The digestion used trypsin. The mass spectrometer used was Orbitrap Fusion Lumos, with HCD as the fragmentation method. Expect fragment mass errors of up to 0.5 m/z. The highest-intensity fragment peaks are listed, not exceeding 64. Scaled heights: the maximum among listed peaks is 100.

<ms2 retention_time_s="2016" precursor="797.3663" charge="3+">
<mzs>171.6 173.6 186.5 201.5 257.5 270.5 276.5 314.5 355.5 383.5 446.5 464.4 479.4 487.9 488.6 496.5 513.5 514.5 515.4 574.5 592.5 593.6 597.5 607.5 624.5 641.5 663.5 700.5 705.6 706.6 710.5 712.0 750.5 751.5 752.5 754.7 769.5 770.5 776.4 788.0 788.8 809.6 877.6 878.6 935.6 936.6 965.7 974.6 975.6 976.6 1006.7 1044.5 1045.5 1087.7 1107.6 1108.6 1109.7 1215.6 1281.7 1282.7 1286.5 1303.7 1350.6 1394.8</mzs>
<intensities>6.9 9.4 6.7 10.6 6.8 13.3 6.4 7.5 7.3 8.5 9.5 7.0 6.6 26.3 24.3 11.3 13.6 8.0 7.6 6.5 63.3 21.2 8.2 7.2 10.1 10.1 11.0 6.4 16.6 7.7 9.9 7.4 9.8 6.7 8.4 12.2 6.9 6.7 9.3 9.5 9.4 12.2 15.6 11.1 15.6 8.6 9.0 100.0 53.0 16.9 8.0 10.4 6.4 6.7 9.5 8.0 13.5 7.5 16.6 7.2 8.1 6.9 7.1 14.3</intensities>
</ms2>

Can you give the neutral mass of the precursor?
Mass (neutral) 2389.077 Da, computed as (m/z − 1.00728) × 3.

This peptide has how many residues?
It contains 23 residues.

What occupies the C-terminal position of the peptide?
Lysine (K).

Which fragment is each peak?
487.9 (y9^2+), 496.5 (b5-NH3), 513.5 (b5), 574.5 (y5-H2O), 592.5 (y5), 593.6 (y5 isotope), 624.5 (b6-NH3), 641.5 (b6), 705.6 (y6), 706.6 (y6 isotope), 752.5 (b8-NH3), 769.5 (b8), 877.6 (y8), 878.6 (y8 isotope), 974.6 (y9), 975.6 (y9 isotope), 1044.5 (b10), 1045.5 (b10 isotope), 1087.7 (y10), 1215.6 (b12-NH3), 1303.7 (b13)

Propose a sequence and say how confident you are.
1. GQNNVQGAC[Carbamidomethyl]DMGALPGDLPGYQK (firm)